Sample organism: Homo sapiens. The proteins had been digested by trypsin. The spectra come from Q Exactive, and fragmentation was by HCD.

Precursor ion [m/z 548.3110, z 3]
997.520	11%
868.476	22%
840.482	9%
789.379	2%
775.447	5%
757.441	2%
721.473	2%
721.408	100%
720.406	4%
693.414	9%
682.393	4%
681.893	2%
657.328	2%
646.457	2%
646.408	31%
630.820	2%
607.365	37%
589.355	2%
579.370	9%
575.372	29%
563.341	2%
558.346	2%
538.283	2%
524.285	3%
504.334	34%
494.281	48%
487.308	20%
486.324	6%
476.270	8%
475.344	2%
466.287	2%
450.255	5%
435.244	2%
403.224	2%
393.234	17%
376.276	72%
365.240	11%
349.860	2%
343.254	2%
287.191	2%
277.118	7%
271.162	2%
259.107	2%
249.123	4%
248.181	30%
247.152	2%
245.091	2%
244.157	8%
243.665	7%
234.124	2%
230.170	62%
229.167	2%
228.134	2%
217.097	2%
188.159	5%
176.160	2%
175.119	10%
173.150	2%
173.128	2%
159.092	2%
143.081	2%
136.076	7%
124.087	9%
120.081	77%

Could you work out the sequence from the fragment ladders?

With m/z 548.3110 and charge 3+, the precursor has a neutral mass of 1641.911 Da.

With water plus a proton (19.018) as the starting point, the y ladder from the C-terminus reads:
y1 376.276: +357.258 = K(+229.16)
y2 504.334: +128.058 = Q
y3 575.372: +71.038 = A
y4 646.408: +71.036 = A
y5 775.447: +129.039 = E
Delta mass, final y ion to intact peptide (MH+): 867.47 = an open gap

b-ion ladder, read starting at the N-terminus, from a single proton (1.007):
b1 393.234: +392.227 = Y with the terminal +229.16
b2 494.281: +101.047 = T
b3 607.365: +113.084 = L/I
b4 721.408: +114.043 = N
b5 868.476: +147.068 = F
b6 997.520: +129.044 = E

The peptide comes out as [TMT6plex]-YTLNFEAAQK[TMT6plex], calculated mass 1641.913 Da. The masses do not tell L from I, so that choice is not read from the ladders.

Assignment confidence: very high, 99%
Assigned peaks:
| m/z | ion |
|---|---|
| 376.276 | y1 |
| 504.334 | y2 |
| 575.372 | y3 |
| 646.408 | y4 |
| 775.447 | y5 |
| 393.234 | b1 |
| 494.281 | b2 |
| 607.365 | b3 |
| 721.408 | b4 |
| 868.476 | b5 |
| 997.520 | b6 |
| 486.324 | y2-H2O |
| 487.308 | y2-NH3 |
| 244.157 | y2-NH3²⁺ |
| 558.346 | y3-NH3 |
| 757.441 | y5-H2O |
| 476.270 | b2-H2O |
| 589.355 | b3-H2O |
| 365.240 | a1 |
| 466.287 | a2 |
| 579.370 | a3 |
| 693.414 | a4 |
| 840.482 | a5 |
| 143.081 | internal-AA |
| 228.134 | internal-LN |
| 249.123 | internal-FE-CO |
| 259.107 | internal-FE-H2O |
| 277.118 | internal-FE |
| 120.081 | immonium F |
| 136.076 | immonium Y |
| 230.170 | cleaved tag |